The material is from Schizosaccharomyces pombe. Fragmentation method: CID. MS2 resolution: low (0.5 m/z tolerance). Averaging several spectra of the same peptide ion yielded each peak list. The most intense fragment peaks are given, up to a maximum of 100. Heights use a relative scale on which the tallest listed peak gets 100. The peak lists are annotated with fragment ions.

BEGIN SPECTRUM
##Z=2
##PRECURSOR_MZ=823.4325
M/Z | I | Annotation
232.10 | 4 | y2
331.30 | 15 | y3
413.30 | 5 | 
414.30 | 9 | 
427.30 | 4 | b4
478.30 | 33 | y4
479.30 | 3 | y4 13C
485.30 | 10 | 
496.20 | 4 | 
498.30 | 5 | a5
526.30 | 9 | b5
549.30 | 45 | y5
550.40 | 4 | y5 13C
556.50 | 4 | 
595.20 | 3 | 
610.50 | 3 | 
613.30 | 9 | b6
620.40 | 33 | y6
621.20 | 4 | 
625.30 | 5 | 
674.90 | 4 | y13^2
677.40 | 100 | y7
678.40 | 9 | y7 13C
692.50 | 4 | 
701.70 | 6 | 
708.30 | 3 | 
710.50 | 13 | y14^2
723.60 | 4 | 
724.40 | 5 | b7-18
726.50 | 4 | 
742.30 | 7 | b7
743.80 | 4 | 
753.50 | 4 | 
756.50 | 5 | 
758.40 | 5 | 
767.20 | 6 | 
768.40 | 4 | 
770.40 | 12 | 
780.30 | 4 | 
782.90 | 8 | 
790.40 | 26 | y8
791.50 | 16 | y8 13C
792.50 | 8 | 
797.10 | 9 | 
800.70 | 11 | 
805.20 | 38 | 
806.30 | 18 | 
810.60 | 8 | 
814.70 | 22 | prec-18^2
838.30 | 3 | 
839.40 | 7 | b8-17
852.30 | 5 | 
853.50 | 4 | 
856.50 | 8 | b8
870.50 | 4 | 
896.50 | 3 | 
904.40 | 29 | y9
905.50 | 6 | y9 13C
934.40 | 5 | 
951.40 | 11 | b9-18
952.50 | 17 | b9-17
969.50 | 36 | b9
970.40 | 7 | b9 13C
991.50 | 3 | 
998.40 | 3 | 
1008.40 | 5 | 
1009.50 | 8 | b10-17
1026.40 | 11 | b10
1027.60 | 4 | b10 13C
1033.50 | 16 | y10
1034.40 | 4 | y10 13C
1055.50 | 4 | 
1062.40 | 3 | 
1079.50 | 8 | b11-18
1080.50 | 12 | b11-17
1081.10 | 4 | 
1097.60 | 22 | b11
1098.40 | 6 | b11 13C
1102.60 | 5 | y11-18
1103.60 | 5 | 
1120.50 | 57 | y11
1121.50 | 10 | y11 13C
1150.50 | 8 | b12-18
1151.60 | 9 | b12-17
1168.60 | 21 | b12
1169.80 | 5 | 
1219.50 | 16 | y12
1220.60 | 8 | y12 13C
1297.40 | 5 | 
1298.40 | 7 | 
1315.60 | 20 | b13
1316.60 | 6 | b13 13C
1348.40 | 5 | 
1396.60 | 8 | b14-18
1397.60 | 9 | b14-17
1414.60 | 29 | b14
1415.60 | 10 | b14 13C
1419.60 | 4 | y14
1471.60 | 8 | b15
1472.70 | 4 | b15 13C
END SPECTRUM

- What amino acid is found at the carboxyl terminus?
  The residue is arginine (R).

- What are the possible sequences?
  * ILAEVSENLGAAM(ox)VGR	99%

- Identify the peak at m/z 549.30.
  What appears at m/z 549.30 is y5, namely the last 5 residues (AMVGR), charge 1+.